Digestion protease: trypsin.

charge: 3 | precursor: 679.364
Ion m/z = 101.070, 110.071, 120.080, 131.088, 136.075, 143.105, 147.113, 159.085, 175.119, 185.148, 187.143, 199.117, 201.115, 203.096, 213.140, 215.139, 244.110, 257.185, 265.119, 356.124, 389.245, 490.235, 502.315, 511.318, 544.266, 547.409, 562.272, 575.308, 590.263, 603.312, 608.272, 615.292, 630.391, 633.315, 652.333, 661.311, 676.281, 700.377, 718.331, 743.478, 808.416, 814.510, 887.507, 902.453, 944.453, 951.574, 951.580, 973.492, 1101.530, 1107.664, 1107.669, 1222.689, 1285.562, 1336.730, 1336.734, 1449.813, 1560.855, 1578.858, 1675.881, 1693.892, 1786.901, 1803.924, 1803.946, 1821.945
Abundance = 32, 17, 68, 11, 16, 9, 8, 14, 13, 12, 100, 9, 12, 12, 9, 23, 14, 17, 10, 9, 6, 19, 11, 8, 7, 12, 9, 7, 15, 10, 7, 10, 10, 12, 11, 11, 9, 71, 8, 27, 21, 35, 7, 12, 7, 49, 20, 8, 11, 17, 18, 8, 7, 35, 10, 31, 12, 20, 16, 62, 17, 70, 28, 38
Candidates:
* TLQDELNDGVHALQLITR (99%)
Chemical formula: C87H146N26O30 | Calculated mass: 2035.0698 Da | Explained intensity: 44% | Bond coverage: 13 of 17 | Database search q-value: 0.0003
Fragment ions: 175.119 -> y1 | 389.245 -> y3 | 630.391 -> y5 | 743.478 -> y6 | 814.510 -> y7 | 951.574 -> y8 | 1107.664 -> y10 | 1222.689 -> y11 | 1336.734 -> y12 | 1449.813 -> y13 | 1578.858 -> y14 | 1693.892 -> y15 | 1821.945 -> y16 | 215.139 -> b2 | 1560.855 -> y14-H2O | 1675.881 -> y15-H2O | 1803.946 -> y16-H2O | 187.143 -> a2 | 101.070 -> imm Q | 110.071 -> imm H